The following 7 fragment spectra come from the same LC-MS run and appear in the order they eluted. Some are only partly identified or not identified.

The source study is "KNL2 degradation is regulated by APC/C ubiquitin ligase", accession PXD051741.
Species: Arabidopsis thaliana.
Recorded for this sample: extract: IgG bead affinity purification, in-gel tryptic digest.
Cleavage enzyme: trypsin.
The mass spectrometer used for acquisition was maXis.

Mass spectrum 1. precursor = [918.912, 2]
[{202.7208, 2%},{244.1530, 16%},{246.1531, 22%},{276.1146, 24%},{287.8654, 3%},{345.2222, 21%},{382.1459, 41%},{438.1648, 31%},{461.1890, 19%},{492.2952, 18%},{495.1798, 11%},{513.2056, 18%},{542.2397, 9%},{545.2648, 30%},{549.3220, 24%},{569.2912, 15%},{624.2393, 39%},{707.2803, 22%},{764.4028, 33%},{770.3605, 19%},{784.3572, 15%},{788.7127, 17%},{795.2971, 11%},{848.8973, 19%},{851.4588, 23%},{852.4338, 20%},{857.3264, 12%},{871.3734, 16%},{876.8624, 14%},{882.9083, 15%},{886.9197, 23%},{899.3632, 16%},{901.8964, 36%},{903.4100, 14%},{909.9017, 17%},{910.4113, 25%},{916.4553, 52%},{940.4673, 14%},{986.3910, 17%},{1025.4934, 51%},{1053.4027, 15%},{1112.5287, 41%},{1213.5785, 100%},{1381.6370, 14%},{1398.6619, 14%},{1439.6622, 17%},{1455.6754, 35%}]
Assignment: AYM(ox)GGQTSSSSSQGFVAR (prob. 0.99)
Ion assignments:
[{202.7208, 2%} [?],{244.1530, 16%} [?],{246.1531, 22%} [y2],{276.1146, 24%} [?],{287.8654, 3%} [?],{345.2222, 21%} [y3],{382.1459, 41%} [b3],{438.1648, 31%} [?],{461.1890, 19%} [?],{492.2952, 18%} [y4],{495.1798, 11%} [?],{513.2056, 18%} [?],{542.2397, 9%} [?],{545.2648, 30%} [?],{549.3220, 24%} [y5],{569.2912, 15%} [?],{624.2393, 39%} [b6],{707.2803, 22%} [b7-H2O],{764.4028, 33%} [y7],{770.3605, 19%} [?],{784.3572, 15%} [?],{788.7127, 17%} [?],{795.2971, 11%} [b8-NH3],{848.8973, 19%} [?],{851.4588, 23%} [?],{852.4338, 20%} [?],{857.3264, 12%} [?],{871.3734, 16%} [?],{876.8624, 14%} [?],{882.9083, 15%} [?],{886.9197, 23%} [?],{899.3632, 16%} [b9],{901.8964, 36%} [?],{903.4100, 14%} [?],{909.9017, 17%} [p-H2O^2],{910.4113, 25%} [p-NH3^2],{916.4553, 52%} [?],{940.4673, 14%} [?],{986.3910, 17%} [b10],{1025.4934, 51%} [y10],{1053.4027, 15%} [?],{1112.5287, 41%} [y11],{1213.5785, 100%} [y12],{1381.6370, 14%} [y14-NH3],{1398.6619, 14%} [y14],{1439.6622, 17%} [?],{1455.6754, 35%} [y15]]

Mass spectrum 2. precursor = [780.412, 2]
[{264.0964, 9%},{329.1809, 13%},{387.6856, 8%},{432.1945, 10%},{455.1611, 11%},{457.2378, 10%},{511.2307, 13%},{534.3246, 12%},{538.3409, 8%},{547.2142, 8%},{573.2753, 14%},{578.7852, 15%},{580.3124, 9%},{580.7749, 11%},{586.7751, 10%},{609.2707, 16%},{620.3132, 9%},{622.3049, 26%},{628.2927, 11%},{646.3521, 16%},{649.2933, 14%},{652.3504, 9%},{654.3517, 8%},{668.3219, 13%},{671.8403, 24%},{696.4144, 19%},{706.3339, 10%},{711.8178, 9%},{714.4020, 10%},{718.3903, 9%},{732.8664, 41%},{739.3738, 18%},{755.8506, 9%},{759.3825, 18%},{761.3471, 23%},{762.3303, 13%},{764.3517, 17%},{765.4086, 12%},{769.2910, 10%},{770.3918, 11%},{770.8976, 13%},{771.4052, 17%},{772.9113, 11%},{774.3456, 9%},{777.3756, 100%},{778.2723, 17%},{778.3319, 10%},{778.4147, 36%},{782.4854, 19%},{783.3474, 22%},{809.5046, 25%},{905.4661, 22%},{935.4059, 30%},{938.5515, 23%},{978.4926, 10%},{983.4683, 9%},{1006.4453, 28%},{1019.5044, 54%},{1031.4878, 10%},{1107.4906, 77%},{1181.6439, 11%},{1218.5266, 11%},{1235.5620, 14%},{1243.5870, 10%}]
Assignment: YSQDKEIASHIIR (prob. 0.90)
Ion assignments:
[{264.0964, 9%} [?],{329.1809, 13%} [?],{387.6856, 8%} [?],{432.1945, 10%} [?],{455.1611, 11%} [?],{457.2378, 10%} [?],{511.2307, 13%} [?],{534.3246, 12%} [?],{538.3409, 8%} [y4],{547.2142, 8%} [?],{573.2753, 14%} [?],{578.7852, 15%} [?],{580.3124, 9%} [?],{580.7749, 11%} [?],{586.7751, 10%} [?],{609.2707, 16%} [?],{620.3132, 9%} [?],{622.3049, 26%} [?],{628.2927, 11%} [b11-NH3^2],{646.3521, 16%} [y11-H2O^2],{649.2933, 14%} [?],{652.3504, 9%} [?],{654.3517, 8%} [?],{668.3219, 13%} [?],{671.8403, 24%} [?],{696.4144, 19%} [y6],{706.3339, 10%} [?],{711.8178, 9%} [?],{714.4020, 10%} [?],{718.3903, 9%} [?],{732.8664, 41%} [?],{739.3738, 18%} [?],{755.8506, 9%} [?],{759.3825, 18%} [?],{761.3471, 23%} [?],{762.3303, 13%} [?],{764.3517, 17%} [?],{765.4086, 12%} [?],{769.2910, 10%} [?],{770.3918, 11%} [?],{770.8976, 13%} [?],{771.4052, 17%} [p-H2O^2],{772.9113, 11%} [?],{774.3456, 9%} [?],{777.3756, 100%} [?],{778.2723, 17%} [?],{778.3319, 10%} [?],{778.4147, 36%} [?],{782.4854, 19%} [?],{783.3474, 22%} [?],{809.5046, 25%} [y7],{905.4661, 22%} [?],{935.4059, 30%} [?],{938.5515, 23%} [y8],{978.4926, 10%} [?],{983.4683, 9%} [?],{1006.4453, 28%} [?],{1019.5044, 54%} [?],{1031.4878, 10%} [?],{1107.4906, 77%} [?],{1181.6439, 11%} [y10],{1218.5266, 11%} [?],{1235.5620, 14%} [?],{1243.5870, 10%} [?]]

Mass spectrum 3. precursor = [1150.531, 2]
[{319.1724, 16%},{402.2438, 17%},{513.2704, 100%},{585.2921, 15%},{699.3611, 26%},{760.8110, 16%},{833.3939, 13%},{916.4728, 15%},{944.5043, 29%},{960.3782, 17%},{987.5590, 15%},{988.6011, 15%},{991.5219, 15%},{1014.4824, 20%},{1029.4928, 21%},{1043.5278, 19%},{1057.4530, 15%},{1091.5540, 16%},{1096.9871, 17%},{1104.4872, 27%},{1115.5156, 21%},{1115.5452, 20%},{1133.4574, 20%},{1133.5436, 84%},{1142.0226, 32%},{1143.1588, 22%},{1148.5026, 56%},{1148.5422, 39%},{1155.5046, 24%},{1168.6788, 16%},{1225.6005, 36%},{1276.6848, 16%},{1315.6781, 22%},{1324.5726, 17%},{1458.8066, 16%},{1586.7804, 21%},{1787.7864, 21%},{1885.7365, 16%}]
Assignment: TPEETSAANSSPVDGSASVPGPDK (prob. 0.60)
Ion assignments:
[{319.1724, 16%} [?],{402.2438, 17%} [?],{513.2704, 100%} [y5],{585.2921, 15%} [?],{699.3611, 26%} [y7],{760.8110, 16%} [?],{833.3939, 13%} [?],{916.4728, 15%} [?],{944.5043, 29%} [?],{960.3782, 17%} [?],{987.5590, 15%} [?],{988.6011, 15%} [?],{991.5219, 15%} [?],{1014.4824, 20%} [?],{1029.4928, 21%} [y11],{1043.5278, 19%} [?],{1057.4530, 15%} [b11-H2O],{1091.5540, 16%} [?],{1096.9871, 17%} [?],{1104.4872, 27%} [?],{1115.5156, 21%} [?],{1115.5452, 20%} [?],{1133.4574, 20%} [?],{1133.5436, 84%} [?],{1142.0226, 32%} [p-NH3^2],{1143.1588, 22%} [?],{1148.5026, 56%} [?],{1148.5422, 39%} [?],{1155.5046, 24%} [?],{1168.6788, 16%} [?],{1225.6005, 36%} [y13],{1276.6848, 16%} [?],{1315.6781, 22%} [?],{1324.5726, 17%} [?],{1458.8066, 16%} [?],{1586.7804, 21%} [?],{1787.7864, 21%} [b19],{1885.7365, 16%} [?]]

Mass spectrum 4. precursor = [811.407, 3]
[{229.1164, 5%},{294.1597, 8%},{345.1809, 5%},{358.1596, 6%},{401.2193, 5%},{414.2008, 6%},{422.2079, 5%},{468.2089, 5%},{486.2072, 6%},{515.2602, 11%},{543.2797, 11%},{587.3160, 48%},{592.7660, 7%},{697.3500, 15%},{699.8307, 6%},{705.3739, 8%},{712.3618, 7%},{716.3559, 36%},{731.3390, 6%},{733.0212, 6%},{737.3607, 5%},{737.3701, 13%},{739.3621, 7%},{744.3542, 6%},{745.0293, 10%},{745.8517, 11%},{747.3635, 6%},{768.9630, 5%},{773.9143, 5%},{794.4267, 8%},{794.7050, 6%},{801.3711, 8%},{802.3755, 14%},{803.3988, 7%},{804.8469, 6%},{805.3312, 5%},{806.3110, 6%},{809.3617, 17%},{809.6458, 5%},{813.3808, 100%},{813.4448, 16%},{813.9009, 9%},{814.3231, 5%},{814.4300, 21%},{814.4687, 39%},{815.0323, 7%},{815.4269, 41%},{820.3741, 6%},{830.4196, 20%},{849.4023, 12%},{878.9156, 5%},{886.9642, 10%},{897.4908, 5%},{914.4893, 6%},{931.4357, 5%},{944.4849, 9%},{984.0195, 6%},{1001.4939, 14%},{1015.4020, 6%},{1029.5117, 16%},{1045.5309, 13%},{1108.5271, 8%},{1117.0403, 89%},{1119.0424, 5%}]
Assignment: TVGSSNNISVQSSPSHGYTPTIAK (prob. 0.60)
Ion assignments:
[{229.1164, 5%} [?],{294.1597, 8%} [?],{345.1809, 5%} [b4],{358.1596, 6%} [?],{401.2193, 5%} [?],{414.2008, 6%} [b5-H2O],{422.2079, 5%} [?],{468.2089, 5%} [?],{486.2072, 6%} [?],{515.2602, 11%} [?],{543.2797, 11%} [?],{587.3160, 48%} [?],{592.7660, 7%} [?],{697.3500, 15%} [?],{699.8307, 6%} [?],{705.3739, 8%} [?],{712.3618, 7%} [?],{716.3559, 36%} [?],{731.3390, 6%} [?],{733.0212, 6%} [?],{737.3607, 5%} [?],{737.3701, 13%} [y14^2],{739.3621, 7%} [?],{744.3542, 6%} [?],{745.0293, 10%} [?],{745.8517, 11%} [?],{747.3635, 6%} [?],{768.9630, 5%} [?],{773.9143, 5%} [?],{794.4267, 8%} [?],{794.7050, 6%} [?],{801.3711, 8%} [?],{802.3755, 14%} [?],{803.3988, 7%} [?],{804.8469, 6%} [?],{805.3312, 5%} [?],{806.3110, 6%} [?],{809.3617, 17%} [?],{809.6458, 5%} [?],{813.3808, 100%} [?],{813.4448, 16%} [?],{813.9009, 9%} [?],{814.3231, 5%} [?],{814.4300, 21%} [?],{814.4687, 39%} [?],{815.0323, 7%} [?],{815.4269, 41%} [?],{820.3741, 6%} [?],{830.4196, 20%} [y16^2],{849.4023, 12%} [?],{878.9156, 5%} [?],{886.9642, 10%} [y17^2],{897.4908, 5%} [?],{914.4893, 6%} [?],{931.4357, 5%} [?],{944.4849, 9%} [?],{984.0195, 6%} [?],{1001.4939, 14%} [?],{1015.4020, 6%} [?],{1029.5117, 16%} [?],{1045.5309, 13%} [?],{1108.5271, 8%} [?],{1117.0403, 89%} [?],{1119.0424, 5%} [?]]

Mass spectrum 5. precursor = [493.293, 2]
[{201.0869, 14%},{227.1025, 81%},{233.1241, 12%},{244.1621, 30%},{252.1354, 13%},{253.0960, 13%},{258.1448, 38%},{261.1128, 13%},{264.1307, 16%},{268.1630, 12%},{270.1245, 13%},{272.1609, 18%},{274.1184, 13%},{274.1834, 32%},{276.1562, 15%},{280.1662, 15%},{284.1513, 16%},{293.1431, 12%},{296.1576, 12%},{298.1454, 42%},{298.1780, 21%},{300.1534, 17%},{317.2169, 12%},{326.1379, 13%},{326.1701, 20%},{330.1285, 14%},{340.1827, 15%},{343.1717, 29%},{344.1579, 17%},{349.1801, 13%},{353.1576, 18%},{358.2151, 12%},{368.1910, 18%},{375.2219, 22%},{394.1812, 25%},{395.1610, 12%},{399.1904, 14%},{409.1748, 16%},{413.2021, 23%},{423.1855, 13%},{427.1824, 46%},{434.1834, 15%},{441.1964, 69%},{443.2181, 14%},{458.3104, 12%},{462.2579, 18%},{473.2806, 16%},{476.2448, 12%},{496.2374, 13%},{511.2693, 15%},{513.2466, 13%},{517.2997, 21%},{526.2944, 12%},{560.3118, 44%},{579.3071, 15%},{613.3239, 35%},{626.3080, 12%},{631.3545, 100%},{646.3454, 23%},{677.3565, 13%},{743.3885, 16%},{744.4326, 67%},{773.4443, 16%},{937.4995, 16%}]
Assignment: AGIIASLNAR (prob. 0.90)
Ion assignments:
[{201.0869, 14%} [?],{227.1025, 81%} [?],{233.1241, 12%} [?],{244.1621, 30%} [?],{252.1354, 13%} [?],{253.0960, 13%} [?],{258.1448, 38%} [?],{261.1128, 13%} [?],{264.1307, 16%} [?],{268.1630, 12%} [?],{270.1245, 13%} [?],{272.1609, 18%} [?],{274.1184, 13%} [?],{274.1834, 32%} [?],{276.1562, 15%} [?],{280.1662, 15%} [?],{284.1513, 16%} [?],{293.1431, 12%} [?],{296.1576, 12%} [?],{298.1454, 42%} [?],{298.1780, 21%} [?],{300.1534, 17%} [?],{317.2169, 12%} [?],{326.1379, 13%} [?],{326.1701, 20%} [?],{330.1285, 14%} [?],{340.1827, 15%} [?],{343.1717, 29%} [y3-NH3],{344.1579, 17%} [?],{349.1801, 13%} [?],{353.1576, 18%} [?],{358.2151, 12%} [?],{368.1910, 18%} [?],{375.2219, 22%} [?],{394.1812, 25%} [?],{395.1610, 12%} [?],{399.1904, 14%} [?],{409.1748, 16%} [?],{413.2021, 23%} [?],{423.1855, 13%} [?],{427.1824, 46%} [?],{434.1834, 15%} [?],{441.1964, 69%} [?],{443.2181, 14%} [?],{458.3104, 12%} [?],{462.2579, 18%} [?],{473.2806, 16%} [y4],{476.2448, 12%} [?],{496.2374, 13%} [?],{511.2693, 15%} [?],{513.2466, 13%} [?],{517.2997, 21%} [?],{526.2944, 12%} [?],{560.3118, 44%} [y5],{579.3071, 15%} [?],{613.3239, 35%} [?],{626.3080, 12%} [?],{631.3545, 100%} [y6],{646.3454, 23%} [?],{677.3565, 13%} [?],{743.3885, 16%} [?],{744.4326, 67%} [y7],{773.4443, 16%} [?],{937.4995, 16%} [?]]

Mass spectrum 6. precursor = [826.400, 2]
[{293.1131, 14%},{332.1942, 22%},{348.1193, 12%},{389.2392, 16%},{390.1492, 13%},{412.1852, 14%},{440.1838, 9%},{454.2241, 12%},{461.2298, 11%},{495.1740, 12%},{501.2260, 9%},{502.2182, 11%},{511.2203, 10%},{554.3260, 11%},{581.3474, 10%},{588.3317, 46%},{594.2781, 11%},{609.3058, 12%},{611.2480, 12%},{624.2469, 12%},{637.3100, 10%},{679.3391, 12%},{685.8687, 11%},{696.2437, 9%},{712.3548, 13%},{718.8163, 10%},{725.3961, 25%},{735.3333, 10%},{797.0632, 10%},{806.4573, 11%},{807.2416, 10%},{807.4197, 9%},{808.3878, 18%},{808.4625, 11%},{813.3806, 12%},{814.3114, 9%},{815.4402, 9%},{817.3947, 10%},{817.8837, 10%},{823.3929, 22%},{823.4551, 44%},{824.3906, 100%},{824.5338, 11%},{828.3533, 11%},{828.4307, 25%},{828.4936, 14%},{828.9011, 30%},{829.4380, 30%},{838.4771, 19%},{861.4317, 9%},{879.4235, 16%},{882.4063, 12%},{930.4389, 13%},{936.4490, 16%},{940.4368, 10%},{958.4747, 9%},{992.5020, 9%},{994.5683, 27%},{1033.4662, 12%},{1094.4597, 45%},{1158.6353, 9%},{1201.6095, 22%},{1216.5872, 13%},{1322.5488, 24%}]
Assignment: DSYEYGVLHPVASSK (prob. 0.90)
Ion assignments:
[{293.1131, 14%} [?],{332.1942, 22%} [?],{348.1193, 12%} [b3-H2O],{389.2392, 16%} [?],{390.1492, 13%} [?],{412.1852, 14%} [?],{440.1838, 9%} [?],{454.2241, 12%} [?],{461.2298, 11%} [?],{495.1740, 12%} [b4],{501.2260, 9%} [?],{502.2182, 11%} [?],{511.2203, 10%} [?],{554.3260, 11%} [?],{581.3474, 10%} [?],{588.3317, 46%} [y6],{594.2781, 11%} [?],{609.3058, 12%} [?],{611.2480, 12%} [?],{624.2469, 12%} [?],{637.3100, 10%} [?],{679.3391, 12%} [?],{685.8687, 11%} [?],{696.2437, 9%} [?],{712.3548, 13%} [?],{718.8163, 10%} [?],{725.3961, 25%} [y7],{735.3333, 10%} [?],{797.0632, 10%} [?],{806.4573, 11%} [?],{807.2416, 10%} [?],{807.4197, 9%} [?],{808.3878, 18%} [?],{808.4625, 11%} [?],{813.3806, 12%} [?],{814.3114, 9%} [b7],{815.4402, 9%} [?],{817.3947, 10%} [p-H2O^2],{817.8837, 10%} [p-NH3^2],{823.3929, 22%} [?],{823.4551, 44%} [?],{824.3906, 100%} [?],{824.5338, 11%} [?],{828.3533, 11%} [?],{828.4307, 25%} [?],{828.4936, 14%} [?],{828.9011, 30%} [?],{829.4380, 30%} [?],{838.4771, 19%} [y8],{861.4317, 9%} [?],{879.4235, 16%} [?],{882.4063, 12%} [?],{930.4389, 13%} [?],{936.4490, 16%} [?],{940.4368, 10%} [?],{958.4747, 9%} [?],{992.5020, 9%} [?],{994.5683, 27%} [y10],{1033.4662, 12%} [?],{1094.4597, 45%} [?],{1158.6353, 9%} [?],{1201.6095, 22%} [?],{1216.5872, 13%} [?],{1322.5488, 24%} [?]]

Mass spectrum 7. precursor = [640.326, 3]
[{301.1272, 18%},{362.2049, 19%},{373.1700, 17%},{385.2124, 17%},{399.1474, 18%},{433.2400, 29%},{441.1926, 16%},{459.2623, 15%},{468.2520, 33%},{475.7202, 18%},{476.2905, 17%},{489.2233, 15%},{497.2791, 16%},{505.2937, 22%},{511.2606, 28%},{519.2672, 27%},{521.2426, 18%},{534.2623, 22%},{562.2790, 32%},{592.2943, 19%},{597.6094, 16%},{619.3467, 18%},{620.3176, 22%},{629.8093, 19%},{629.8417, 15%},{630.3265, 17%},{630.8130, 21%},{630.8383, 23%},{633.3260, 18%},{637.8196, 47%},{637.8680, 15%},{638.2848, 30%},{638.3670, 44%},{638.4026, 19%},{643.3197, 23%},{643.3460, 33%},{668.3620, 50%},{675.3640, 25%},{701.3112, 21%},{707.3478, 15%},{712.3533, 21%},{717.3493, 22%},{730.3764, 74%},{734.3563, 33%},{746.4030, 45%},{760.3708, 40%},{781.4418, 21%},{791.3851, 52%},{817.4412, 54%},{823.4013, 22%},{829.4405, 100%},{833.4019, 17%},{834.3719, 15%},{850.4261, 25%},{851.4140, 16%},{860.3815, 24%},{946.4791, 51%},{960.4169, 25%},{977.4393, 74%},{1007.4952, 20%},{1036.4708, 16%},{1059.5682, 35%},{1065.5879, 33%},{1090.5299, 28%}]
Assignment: KGASVADTVIGEGNTSAWR (prob. 0.90)
Ion assignments:
[{301.1272, 18%} [?],{362.2049, 19%} [?],{373.1700, 17%} [internal SVAD],{385.2124, 17%} [?],{399.1474, 18%} [?],{433.2400, 29%} [?],{441.1926, 16%} [?],{459.2623, 15%} [?],{468.2520, 33%} [?],{475.7202, 18%} [?],{476.2905, 17%} [?],{489.2233, 15%} [y9^2],{497.2791, 16%} [b6-NH3],{505.2937, 22%} [?],{511.2606, 28%} [?],{519.2672, 27%} [y4],{521.2426, 18%} [?],{534.2623, 22%} [?],{562.2790, 32%} [?],{592.2943, 19%} [?],{597.6094, 16%} [?],{619.3467, 18%} [?],{620.3176, 22%} [y5],{629.8093, 19%} [?],{629.8417, 15%} [?],{630.3265, 17%} [?],{630.8130, 21%} [?],{630.8383, 23%} [?],{633.3260, 18%} [?],{637.8196, 47%} [?],{637.8680, 15%} [?],{638.2848, 30%} [?],{638.3670, 44%} [?],{638.4026, 19%} [?],{643.3197, 23%} [?],{643.3460, 33%} [?],{668.3620, 50%} [?],{675.3640, 25%} [?],{701.3112, 21%} [?],{707.3478, 15%} [?],{712.3533, 21%} [b8-H2O],{717.3493, 22%} [?],{730.3764, 74%} [b8],{734.3563, 33%} [y6],{746.4030, 45%} [?],{760.3708, 40%} [?],{781.4418, 21%} [?],{791.3851, 52%} [y7],{817.4412, 54%} [?],{823.4013, 22%} [y16-NH3^2],{829.4405, 100%} [b9],{833.4019, 17%} [?],{834.3719, 15%} [?],{850.4261, 25%} [?],{851.4140, 16%} [?],{860.3815, 24%} [?],{946.4791, 51%} [?],{960.4169, 25%} [y9-NH3],{977.4393, 74%} [y9],{1007.4952, 20%} [?],{1036.4708, 16%} [?],{1059.5682, 35%} [?],{1065.5879, 33%} [?],{1090.5299, 28%} [y10]]